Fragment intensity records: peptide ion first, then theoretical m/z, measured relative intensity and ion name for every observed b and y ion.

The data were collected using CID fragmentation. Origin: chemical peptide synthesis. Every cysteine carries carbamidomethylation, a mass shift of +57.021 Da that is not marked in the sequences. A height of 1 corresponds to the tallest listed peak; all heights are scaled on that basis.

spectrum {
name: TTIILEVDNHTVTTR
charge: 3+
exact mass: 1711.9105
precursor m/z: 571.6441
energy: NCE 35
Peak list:
175.119 [0.037] = y1+
189.111 [0.001] = y3++
203.103 [0.061] = b2+
276.167 [0.033] = y2+
316.187 [0.052] = b3+
377.214 [0.060] = y3+
414.720 [0.065] = y7++
429.271 [0.083] = b4+
472.233 [0.091] = y8++
521.767 [0.112] = y9++
542.355 [0.063] = b5+
577.330 [0.049] = y5+
586.289 [0.167] = y10++
619.325 [0.024] = b11++
642.831 [0.366] = y11++
668.859 [0.038] = b12++
671.397 [0.019] = b6+
699.373 [0.624] = y12++
714.389 [0.006] = y6+
719.383 [0.028] = b13++
755.915 [1.000] = y13++
769.907 [0.006] = b14++
806.439 [0.024] = y14++
828.432 [0.012] = y7+
885.493 [0.004] = b8+
943.459 [0.003] = y8+
}

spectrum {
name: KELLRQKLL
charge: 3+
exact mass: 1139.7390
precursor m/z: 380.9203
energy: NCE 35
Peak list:
132.102 [0.086] = y1+
186.118 [0.001] = b3++
187.144 [0.001] = y3++
245.186 [0.075] = y2+
251.173 [0.002] = y4++
258.145 [0.004] = b2+
320.711 [0.025] = b5++
329.224 [0.012] = y5++
371.229 [0.047] = b3+
373.281 [0.012] = y3+
384.740 [0.002] = b6++
385.766 [0.017] = y6++
442.308 [0.243] = y7++
448.787 [0.126] = b7++
484.313 [0.027] = b4+
501.340 [0.009] = y4+
505.329 [0.480] = b8++
506.829 [1.000] = y8++
640.414 [0.015] = b5+
657.441 [0.004] = y5+
768.473 [0.022] = b6+
770.525 [0.008] = y6+
}

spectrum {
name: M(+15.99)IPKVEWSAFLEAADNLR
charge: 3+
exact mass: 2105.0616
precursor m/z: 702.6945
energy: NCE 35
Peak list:
259.140 [0.005] = y4++
261.127 [0.065] = b2+
288.203 [0.093] = y2+
293.175 [0.003] = b5++
330.177 [0.003] = y6++
358.180 [0.006] = b3+
394.698 [0.009] = y7++
402.246 [0.147] = y3+
451.241 [0.068] = y8++
486.274 [0.007] = b4+
494.252 [0.018] = b8++
517.273 [0.662] = y4+
524.775 [0.064] = y9++
529.771 [0.128] = b9++
560.293 [0.022] = y10++
585.343 [0.025] = b5+
588.310 [0.740] = y5+
603.305 [0.398] = b10++
603.809 [0.390] = y11++
659.347 [1.000] = y6+
659.847 [1.000] = b11++
696.849 [0.003] = y12++
714.385 [0.028] = b6+
724.368 [0.590] = b12++
759.887 [0.928] = b13++
788.390 [0.604] = y7+
795.405 [0.773] = b14++
852.919 [0.225] = b15++
874.952 [0.016] = y15++
900.465 [0.043] = b7+
901.474 [0.230] = y8+
909.940 [0.257] = b16++
923.478 [0.123] = y16++
987.497 [0.031] = b8+
1048.542 [0.052] = y9+
1058.534 [0.188] = b9+
1119.579 [0.008] = y10+
1205.602 [0.091] = b10+
1206.611 [0.055] = y11+
1318.686 [0.017] = b11+
1589.803 [0.001] = b14+
}

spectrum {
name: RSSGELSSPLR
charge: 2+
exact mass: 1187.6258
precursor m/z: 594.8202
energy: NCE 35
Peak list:
175.119 [0.256] = y1+
244.140 [0.035] = b2+
259.122 [0.006] = b5++
280.164 [0.025] = y5++
288.203 [0.015] = y2+
315.664 [0.033] = b6++
331.172 [0.046] = b3+
359.180 [0.005] = b7++
385.256 [0.304] = y3+
388.194 [0.091] = b4+
451.222 [0.013] = b9++
472.288 [0.217] = y4+
473.254 [0.035] = y9++
516.770 [0.023] = y10++
517.237 [0.845] = b5+
559.320 [0.215] = y5+
630.321 [0.211] = b6+
672.404 [0.938] = y6+
717.353 [0.253] = b7+
801.446 [0.062] = y7+
804.385 [1.000] = b8+
858.468 [0.166] = y8+
901.437 [0.043] = b9+
945.500 [0.331] = y9+
1014.521 [0.974] = b10+
1032.532 [0.723] = y10+
}

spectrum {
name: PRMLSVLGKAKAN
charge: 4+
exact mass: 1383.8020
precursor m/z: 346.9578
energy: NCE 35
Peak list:
133.061 [0.014] = y1+
193.104 [0.069] = b3++
196.787 [0.022] = y6+++
204.098 [0.029] = y2+
249.646 [0.139] = b4++
254.161 [0.163] = b2+
266.166 [0.019] = y5++
267.504 [0.077] = y8+++
293.163 [0.109] = b5++
294.677 [0.111] = y6++
296.515 [0.017] = y9+++
328.200 [0.036] = b9+++
342.697 [0.010] = b6++
351.219 [0.074] = y7++
351.879 [0.009] = b10+++
377.890 [0.030] = y11+++
385.202 [0.303] = b3+
400.753 [0.340] = y8++
403.230 [0.176] = y4+
418.257 [0.135] = b12+++
429.924 [0.218] = y12+++
444.269 [1.000] = y9++
498.286 [0.044] = b4+
500.811 [0.129] = y10++
566.331 [0.046] = y11++
585.318 [0.078] = b5+
588.346 [0.045] = y6+
591.363 [0.007] = b11++
684.386 [0.092] = b6+
701.430 [0.028] = y7+
}

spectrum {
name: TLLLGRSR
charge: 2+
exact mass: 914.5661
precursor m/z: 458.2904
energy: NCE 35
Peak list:
175.119 [0.184] = y1+
215.139 [0.972] = b2+
238.140 [0.041] = y4++
262.151 [0.166] = y2+
294.682 [0.230] = y5++
328.223 [0.574] = b3+
351.224 [1.000] = y6++
371.235 [0.008] = b7++
407.767 [0.378] = y7++
418.252 [0.120] = y3+
441.307 [0.223] = b4+
475.274 [0.603] = y4+
498.329 [0.001] = b5+
588.358 [0.610] = y5+
654.430 [0.159] = b6+
701.442 [0.550] = y6+
741.462 [0.234] = b7+
814.526 [0.007] = y7+
}

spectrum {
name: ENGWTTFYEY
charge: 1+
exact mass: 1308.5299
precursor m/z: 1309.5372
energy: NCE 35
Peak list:
588.241 [0.071] = b5+
621.255 [0.037] = y4+
689.289 [0.121] = b6+
722.303 [0.149] = y5+
823.351 [0.231] = y6+
836.357 [0.280] = b7+
999.421 [0.323] = b8+
1009.430 [0.156] = y7+
1066.452 [0.130] = y8+
1128.463 [1.000] = b9+
1180.495 [0.048] = y9+
}

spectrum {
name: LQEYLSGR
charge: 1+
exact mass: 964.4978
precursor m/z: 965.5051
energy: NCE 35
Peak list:
319.172 [0.016] = y3+
371.193 [0.056] = b3+
432.257 [0.056] = y4+
534.256 [0.152] = b4+
595.320 [1.000] = y5+
647.340 [0.096] = b5+
724.362 [0.091] = y6+
734.372 [0.057] = b6+
791.393 [0.049] = b7+
852.421 [0.075] = y7+
}

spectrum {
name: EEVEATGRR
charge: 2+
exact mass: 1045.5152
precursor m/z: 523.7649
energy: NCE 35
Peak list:
175.119 [0.192] = y1+
245.148 [0.027] = y4++
259.092 [0.079] = b2+
280.667 [0.262] = y5++
331.220 [0.046] = y2+
345.188 [0.143] = y6++
358.161 [0.136] = b3+
388.242 [0.070] = y3+
394.722 [1.000] = y7++
436.709 [0.086] = b8++
459.244 [0.457] = y8++
487.203 [0.276] = b4+
489.289 [0.258] = y4+
558.241 [0.048] = b5+
560.326 [0.166] = y5+
659.288 [0.115] = b6+
689.369 [0.084] = y6+
716.310 [0.040] = b7+
788.437 [0.026] = y7+
872.411 [0.183] = b8+
917.480 [0.032] = y8+
}

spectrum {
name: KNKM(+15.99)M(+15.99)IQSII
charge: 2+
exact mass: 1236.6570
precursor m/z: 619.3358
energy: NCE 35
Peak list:
243.145 [0.025] = b2+
245.186 [0.063] = y2+
332.218 [0.016] = y3+
333.159 [0.010] = b5++
371.240 [0.026] = b3+
389.701 [0.052] = b6++
453.730 [0.166] = b7++
460.277 [0.059] = y4+
497.246 [0.086] = b8++
498.267 [0.045] = y8++
518.276 [0.034] = b4+
553.788 [1.000] = b9++
555.288 [0.146] = y9++
573.361 [0.082] = y5+
665.311 [0.039] = b5+
720.396 [0.004] = y6+
778.395 [0.101] = b6+
867.431 [0.020] = y7+
906.454 [0.136] = b7+
993.486 [0.034] = b8+
995.526 [0.026] = y8+
1106.570 [0.003] = b9+
1109.569 [0.072] = y9+
}

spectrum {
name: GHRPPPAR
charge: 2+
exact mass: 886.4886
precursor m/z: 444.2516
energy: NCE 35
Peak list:
175.119 [0.254] = y1+
195.088 [0.346] = b2+
224.624 [0.031] = b4++
246.156 [0.042] = y2+
269.161 [0.017] = y5++
273.151 [0.039] = b5++
321.677 [0.078] = b6++
343.209 [0.056] = y3+
347.211 [0.119] = y6++
351.189 [0.455] = b3+
357.196 [0.092] = b7++
415.741 [0.831] = y7++
440.262 [0.011] = y4+
537.314 [1.000] = y5+
545.294 [0.039] = b5+
642.347 [0.036] = b6+
693.415 [0.009] = y6+
713.384 [0.292] = b7+
830.474 [0.016] = y7+
}

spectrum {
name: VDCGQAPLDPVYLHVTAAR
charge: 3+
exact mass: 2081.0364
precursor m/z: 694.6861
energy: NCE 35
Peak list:
215.103 [0.006] = b2+
246.156 [0.004] = y2+
317.193 [0.003] = y3+
327.688 [0.008] = y6++
375.133 [0.038] = b3+
384.230 [0.004] = y7++
418.241 [0.025] = y4+
432.155 [0.015] = b4+
465.761 [0.024] = y8++
515.296 [0.014] = y9++
517.309 [0.022] = y5+
560.213 [0.112] = b5+
563.822 [0.139] = y10++
621.336 [0.063] = y11++
631.250 [0.228] = b6+
654.368 [0.022] = y6+
726.404 [1.000] = y13++
728.303 [0.078] = b7+
761.922 [0.492] = y14++
767.452 [0.017] = y7+
783.375 [0.008] = b14++
825.952 [0.049] = y15++
832.909 [0.006] = b15++
841.387 [0.021] = b8+
854.462 [0.198] = y16++
918.951 [0.007] = b17++
930.516 [0.012] = y8+
956.414 [0.054] = b9+
991.991 [0.001] = y18++
1029.584 [0.004] = y9+
1053.467 [0.001] = b10+
1126.637 [0.037] = y10+
1152.535 [0.008] = b11+
1241.664 [0.006] = y11+
1315.599 [0.003] = b12+
1354.748 [0.001] = y12+
1428.683 [0.001] = b13+
1451.801 [0.001] = y13+
}